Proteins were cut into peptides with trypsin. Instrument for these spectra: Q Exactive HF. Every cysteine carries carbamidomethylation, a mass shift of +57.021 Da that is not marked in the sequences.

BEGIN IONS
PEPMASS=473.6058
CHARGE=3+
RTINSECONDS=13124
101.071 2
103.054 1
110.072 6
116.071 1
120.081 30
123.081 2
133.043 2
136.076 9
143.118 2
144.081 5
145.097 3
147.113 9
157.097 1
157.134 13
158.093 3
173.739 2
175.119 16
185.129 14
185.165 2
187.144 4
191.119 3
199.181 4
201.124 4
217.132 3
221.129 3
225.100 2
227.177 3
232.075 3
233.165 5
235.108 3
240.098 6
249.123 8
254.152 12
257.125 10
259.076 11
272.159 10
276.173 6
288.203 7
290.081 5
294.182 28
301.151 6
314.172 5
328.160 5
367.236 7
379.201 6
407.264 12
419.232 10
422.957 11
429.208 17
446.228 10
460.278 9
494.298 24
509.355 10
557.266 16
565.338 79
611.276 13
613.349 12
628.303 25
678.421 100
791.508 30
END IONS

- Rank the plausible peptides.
  TAQQQALLASLFK (very high, 99%)

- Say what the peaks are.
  {"y1": 147.113, "y2": 294.182, "y3": 407.264, "y4": 494.298, "y5": 565.338, "y6": 678.421, "y7": 791.508, "b3": 301.151, "b4": 429.208, "b5": 557.266, "b6": 628.303, "y2-18": 276.173, "b6-17": 611.276, "a2": 145.097, "internal AL-28": 157.134, "internal AL": 185.129, "internal LL-28": 199.181, "internal SL": 201.124, "internal LL": 227.177, "internal LAS-18": 254.152, "internal QQ": 257.125, "internal LAS": 272.159, "internal AQQ": 328.160, "internal ASLF": 419.232, "Q immonium": 101.071, "F immonium": 120.081}